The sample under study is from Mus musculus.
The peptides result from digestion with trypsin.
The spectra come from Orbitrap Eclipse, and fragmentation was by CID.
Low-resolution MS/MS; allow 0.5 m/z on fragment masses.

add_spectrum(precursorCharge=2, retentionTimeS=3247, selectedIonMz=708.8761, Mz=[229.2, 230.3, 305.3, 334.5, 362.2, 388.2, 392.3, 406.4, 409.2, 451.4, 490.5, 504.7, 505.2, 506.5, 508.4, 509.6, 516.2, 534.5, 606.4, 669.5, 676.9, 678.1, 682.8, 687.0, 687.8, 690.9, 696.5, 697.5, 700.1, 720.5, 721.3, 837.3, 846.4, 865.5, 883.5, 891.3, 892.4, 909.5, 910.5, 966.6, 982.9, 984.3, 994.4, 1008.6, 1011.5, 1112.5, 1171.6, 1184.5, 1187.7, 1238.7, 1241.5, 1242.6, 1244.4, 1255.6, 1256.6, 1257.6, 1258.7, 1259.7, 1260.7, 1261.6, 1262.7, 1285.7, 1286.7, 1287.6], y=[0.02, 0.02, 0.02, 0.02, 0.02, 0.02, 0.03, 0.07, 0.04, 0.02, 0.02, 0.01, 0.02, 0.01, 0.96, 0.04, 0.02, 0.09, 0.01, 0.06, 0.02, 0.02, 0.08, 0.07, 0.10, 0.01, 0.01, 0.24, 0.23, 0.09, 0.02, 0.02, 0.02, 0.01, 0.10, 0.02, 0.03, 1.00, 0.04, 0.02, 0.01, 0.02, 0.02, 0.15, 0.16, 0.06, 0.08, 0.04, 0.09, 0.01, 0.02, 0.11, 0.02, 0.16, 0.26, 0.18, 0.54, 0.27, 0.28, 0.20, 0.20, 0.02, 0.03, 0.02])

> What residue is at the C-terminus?
R = arginine.

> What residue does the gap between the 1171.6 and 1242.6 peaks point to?
A difference of 71.0 is observed; it matches alanine (A), residue mass 71.0.

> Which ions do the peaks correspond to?
409.2 y3 | 508.4 y4 | 720.5 y6 | 883.5 y7 | 1011.5 y8 | 406.4 b1 | 534.5 b2 | 697.5 b3 | 909.5 b5 | 1008.6 b6 | 1171.6 b7 | 1242.6 b8 | 392.3 y3-NH3 | 892.4 b5-NH3 | 669.5 a3 | 700.1 precursor-H2O++ | 509.6 y4 13C | 721.3 y6 13C | 910.5 b5 13C

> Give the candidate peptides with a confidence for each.
(tmtpro)-TQYPDVYAR (very high, 99%)

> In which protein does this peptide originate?
Cone-rod homeobox protein (Crx, O54751), residues 61 to 69.

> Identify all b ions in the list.
b1, b2, b3, b5, b6, b7 and b8.